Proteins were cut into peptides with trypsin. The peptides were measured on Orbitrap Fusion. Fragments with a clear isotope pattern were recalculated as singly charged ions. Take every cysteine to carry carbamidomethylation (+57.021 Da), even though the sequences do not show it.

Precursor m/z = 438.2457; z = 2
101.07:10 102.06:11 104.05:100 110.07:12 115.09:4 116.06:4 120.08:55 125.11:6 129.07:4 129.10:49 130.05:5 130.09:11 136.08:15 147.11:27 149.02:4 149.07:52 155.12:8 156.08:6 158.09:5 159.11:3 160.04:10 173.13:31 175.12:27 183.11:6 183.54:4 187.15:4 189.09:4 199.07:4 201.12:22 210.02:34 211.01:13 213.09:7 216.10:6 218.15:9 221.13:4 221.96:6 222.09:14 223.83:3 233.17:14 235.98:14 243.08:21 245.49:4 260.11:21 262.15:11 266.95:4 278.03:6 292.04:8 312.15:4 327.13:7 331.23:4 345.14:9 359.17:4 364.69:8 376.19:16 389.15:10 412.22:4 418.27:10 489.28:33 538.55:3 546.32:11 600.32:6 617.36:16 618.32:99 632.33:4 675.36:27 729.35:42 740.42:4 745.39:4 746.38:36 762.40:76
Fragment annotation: 147.11 = y1, 218.15 = y2, 331.23 = y3, 418.27 = y4, 546.32 = y5, 675.36 = y6, 762.40 = y7, 201.12 = b2, 129.10 = y1-H2O, 130.09 = y1-NH3, 183.11 = b2-H2O, 312.15 = b3-H2O, 173.13 = a2, 327.13 = internal SEQ-H2O, 345.14 = internal SEQ, 101.07 = immonium Q, 102.06 = immonium E
Leading candidate: LSEQSLAK
Confidence: 0.99
PTMs: none; Calculated mass: 874.4760 Da; Mass error: +1.0 ppm; Matched intensity: 29%; Residues whose order the peaks leave open: none